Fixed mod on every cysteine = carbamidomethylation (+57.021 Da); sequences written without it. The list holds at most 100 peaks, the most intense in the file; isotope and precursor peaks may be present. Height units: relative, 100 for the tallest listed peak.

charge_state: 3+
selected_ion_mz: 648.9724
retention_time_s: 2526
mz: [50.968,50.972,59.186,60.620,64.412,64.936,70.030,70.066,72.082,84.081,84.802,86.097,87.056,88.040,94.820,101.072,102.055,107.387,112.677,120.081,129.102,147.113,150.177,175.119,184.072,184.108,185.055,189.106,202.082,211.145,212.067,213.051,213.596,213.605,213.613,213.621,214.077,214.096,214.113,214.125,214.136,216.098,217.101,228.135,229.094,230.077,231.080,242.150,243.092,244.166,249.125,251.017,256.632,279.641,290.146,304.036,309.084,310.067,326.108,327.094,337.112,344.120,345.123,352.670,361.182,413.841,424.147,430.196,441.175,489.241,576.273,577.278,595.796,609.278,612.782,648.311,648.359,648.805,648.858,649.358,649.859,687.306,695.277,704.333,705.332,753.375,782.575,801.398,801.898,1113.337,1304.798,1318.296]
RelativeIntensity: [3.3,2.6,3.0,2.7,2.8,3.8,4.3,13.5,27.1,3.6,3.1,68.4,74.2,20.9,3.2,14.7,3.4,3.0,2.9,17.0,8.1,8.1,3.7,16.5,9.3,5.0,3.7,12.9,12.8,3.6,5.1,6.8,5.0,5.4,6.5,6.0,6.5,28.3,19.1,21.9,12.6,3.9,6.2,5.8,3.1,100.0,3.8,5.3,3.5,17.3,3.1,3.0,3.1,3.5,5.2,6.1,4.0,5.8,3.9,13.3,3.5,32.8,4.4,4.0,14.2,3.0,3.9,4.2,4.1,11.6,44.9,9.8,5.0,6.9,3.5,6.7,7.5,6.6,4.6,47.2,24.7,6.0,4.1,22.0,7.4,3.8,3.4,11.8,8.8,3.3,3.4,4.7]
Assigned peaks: y1 at 175.119, y2 at 290.146, y3 at 361.182, y4 at 489.241, y5 at 576.273, y6 at 704.333, y6++ at 352.670, y14++ at 801.398, b2 at 230.077, b3 at 344.120, b4 at 441.175, y6-NH3 at 687.306, b2-H2O at 212.067, b2-NH3 at 213.051, b3-H2O at 326.108, b3-NH3 at 327.094, b4-NH3 at 424.147, b11-NH3++ at 612.782, a1 at 87.056, a2 at 202.082, internal QS at 216.098, internal LQ at 242.150, P immonium at 70.066, K-NH3 immonium at 84.081, L/I immonium at 86.097, D immonium at 88.040, Q immonium at 101.072, E immonium at 102.055, F immonium at 120.081, b2 isotope at 231.080, b3 isotope at 345.123, y5 isotope at 577.278, y6 isotope at 705.332, y14++ isotope at 801.898
Sequence: NDNPPEKGEFLQSQADR (0.99)
Matched intensity: 57%; Bond coverage: 9 of 16; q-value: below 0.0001; Protein match: Succinate dehydrogenase [ubiquinone] iron-sulfur subunit, mitochondrial (CNAG_03226, J9VST7); Precursor neutral mass: 1943.895 Da

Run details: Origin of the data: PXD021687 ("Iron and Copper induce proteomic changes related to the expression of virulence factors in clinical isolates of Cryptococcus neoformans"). The sample originates from Cryptococcus neoformans VNI. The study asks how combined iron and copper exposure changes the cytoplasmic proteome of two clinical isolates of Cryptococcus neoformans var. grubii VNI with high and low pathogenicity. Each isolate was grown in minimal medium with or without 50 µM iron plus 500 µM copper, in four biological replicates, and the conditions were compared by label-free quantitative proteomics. Sample details: strain: clinical isolate 2807 (VNI); material: cytoplasmic protein extract of yeast cells; medium: minimal medium. The proteins underwent trypsin digestion. Spectra were acquired on Q Exactive HF.